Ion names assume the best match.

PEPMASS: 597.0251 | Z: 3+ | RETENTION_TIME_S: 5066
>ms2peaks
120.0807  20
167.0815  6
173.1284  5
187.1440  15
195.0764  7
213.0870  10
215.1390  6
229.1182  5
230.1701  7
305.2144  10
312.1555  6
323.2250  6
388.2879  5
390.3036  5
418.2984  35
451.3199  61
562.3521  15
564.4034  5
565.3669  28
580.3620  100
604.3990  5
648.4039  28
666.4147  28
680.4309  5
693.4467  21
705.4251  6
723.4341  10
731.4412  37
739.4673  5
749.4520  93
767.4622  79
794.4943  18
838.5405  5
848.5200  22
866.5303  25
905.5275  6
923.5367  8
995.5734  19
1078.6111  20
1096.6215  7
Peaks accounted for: 451.32 (y1), 580.36 (y2), 693.45 (y3), 794.49 (y4), 923.54 (y5), 418.30 (b1), 565.37 (b2), 666.41 (b3), 767.46 (b4), 866.53 (b5), 995.57 (b6), 1096.62 (b7), 562.35 (y2-H2O), 905.53 (y5-H2O), 648.40 (b3-H2O), 749.45 (b4-H2O), 848.52 (b5-H2O), 1078.61 (b7-H2O), 390.30 (a1), 739.47 (a4), 838.54 (a5), 187.14 (internal TL-CO), 215.14 (internal TL), 229.12 (internal VE), 120.08 (Imm-F), 305.21 (whole tag)
Candidate sequences:
#1 [TMTpro]-LFTTVETLEK[TMTpro]	near certain, 99%
Formula: C70[13C]14H139N13[15N]4O24; Theoretical neutral mass: 1788.0530 Da; Precursor mass error: +0.3 ppm; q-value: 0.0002; Order not shown by the fragments: none

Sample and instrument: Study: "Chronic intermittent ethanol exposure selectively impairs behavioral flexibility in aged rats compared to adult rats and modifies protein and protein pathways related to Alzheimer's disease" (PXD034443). Organism of origin: Rattus norvegicus. Conditions of this sample: material: hippocampus; time: aged (70 weeks old at start); tmt mix: ethanol gavage and water gavage rats; fraction: 10. For digestion, trypsin was used. Data acquired on Q Exactive HF.